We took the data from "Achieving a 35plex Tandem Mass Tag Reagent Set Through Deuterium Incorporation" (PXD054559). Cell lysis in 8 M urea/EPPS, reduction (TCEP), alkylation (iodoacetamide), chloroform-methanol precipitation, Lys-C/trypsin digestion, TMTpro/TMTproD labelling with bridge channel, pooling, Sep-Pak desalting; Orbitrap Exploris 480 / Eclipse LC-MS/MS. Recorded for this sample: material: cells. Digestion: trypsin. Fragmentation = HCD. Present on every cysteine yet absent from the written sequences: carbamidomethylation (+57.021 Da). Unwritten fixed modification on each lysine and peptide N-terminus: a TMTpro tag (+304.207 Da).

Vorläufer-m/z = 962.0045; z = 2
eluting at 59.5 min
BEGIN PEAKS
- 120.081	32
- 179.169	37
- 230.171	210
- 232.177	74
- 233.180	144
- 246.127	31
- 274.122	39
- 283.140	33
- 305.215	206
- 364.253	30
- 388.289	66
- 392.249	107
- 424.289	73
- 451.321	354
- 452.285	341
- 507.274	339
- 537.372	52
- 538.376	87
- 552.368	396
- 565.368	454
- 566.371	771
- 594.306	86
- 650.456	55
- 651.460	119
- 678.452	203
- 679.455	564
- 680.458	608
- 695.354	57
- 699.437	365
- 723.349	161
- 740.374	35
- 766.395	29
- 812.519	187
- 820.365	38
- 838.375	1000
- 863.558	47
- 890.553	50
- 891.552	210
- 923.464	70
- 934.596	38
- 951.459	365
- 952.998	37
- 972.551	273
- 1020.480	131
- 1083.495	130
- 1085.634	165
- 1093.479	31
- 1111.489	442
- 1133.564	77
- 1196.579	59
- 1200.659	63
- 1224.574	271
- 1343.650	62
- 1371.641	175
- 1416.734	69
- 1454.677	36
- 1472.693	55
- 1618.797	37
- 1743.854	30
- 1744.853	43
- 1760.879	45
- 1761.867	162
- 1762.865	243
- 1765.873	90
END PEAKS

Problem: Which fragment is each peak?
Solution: 120.081 [imm F]; 246.127 [internal IC-CO]; 274.122 [internal IC]; 305.215 [tag ion]; 364.253 [a1]; 392.249 [b1]; 451.321 [y1]; 507.274 [b2]; 552.368 [y2]; 594.306 [b3]; 695.354 [a4]; 699.437 [y3]; 723.349 [b4]; 812.519 [y4]; 820.365 [b5-H2O]; 838.375 [b5]; 923.464 [a6]; 951.459 [b6]; 952.998 [p-H2O++]; 972.551 [y5]; 1083.495 [a7]; 1085.634 [y6]; 1093.479 [b7-H2O]; 1111.489 [b7]; 1196.579 [a8]; 1200.659 [y7]; 1224.574 [b8]; 1343.650 [a9]; 1371.641 [b9]; 1416.734 [y9]; 1454.677 [b10-H2O]; 1472.693 [b10]

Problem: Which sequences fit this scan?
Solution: SDSEDICLFTK - almost certain, 99%